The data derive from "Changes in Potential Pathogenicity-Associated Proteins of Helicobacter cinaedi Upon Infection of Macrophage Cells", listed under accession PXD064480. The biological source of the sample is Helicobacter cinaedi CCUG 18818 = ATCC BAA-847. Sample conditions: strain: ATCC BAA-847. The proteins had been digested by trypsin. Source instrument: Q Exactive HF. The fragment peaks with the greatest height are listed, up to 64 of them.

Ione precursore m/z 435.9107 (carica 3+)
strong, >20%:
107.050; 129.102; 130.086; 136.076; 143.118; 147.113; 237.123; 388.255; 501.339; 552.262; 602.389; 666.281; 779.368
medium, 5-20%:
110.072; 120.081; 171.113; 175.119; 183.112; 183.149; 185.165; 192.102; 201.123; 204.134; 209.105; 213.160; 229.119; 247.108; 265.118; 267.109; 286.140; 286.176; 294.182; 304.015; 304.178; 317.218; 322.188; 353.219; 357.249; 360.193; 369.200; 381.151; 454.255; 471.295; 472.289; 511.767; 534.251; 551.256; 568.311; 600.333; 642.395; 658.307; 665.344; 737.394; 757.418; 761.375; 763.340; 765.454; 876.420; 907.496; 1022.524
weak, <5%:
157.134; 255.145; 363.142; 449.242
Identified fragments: {"y1 +K": 147.113, "y3 +PI": 357.249, "y4 +N": 471.295, "y5 +E": 600.333, "y6 +H": 737.394, "y6(2+)": 369.200, "y8 +GL": 907.496, "y8(2+)": 454.255, "y9 +D": 1022.524, "y9(2+)": 511.767, "y10(2+) +I": 568.311, "b2 +GL": 171.113, "y1-18": 129.102, "y1-17": 130.086, "y6-18(2+)": 360.193, "a2": 143.118, "int. IDG": 286.140, "int. HEN-18": 363.142, "int. HEN": 381.151, "imm. H": 110.072}
Peptide call: GLIDGLHENPIK
Certainty: 0.99
PTMs: none
Monoisotopic mass: 1304.7089 Da
Mass error: +1.1 ppm
Share of listed intensity explained: 37%
Cleavages seen: 8 of 11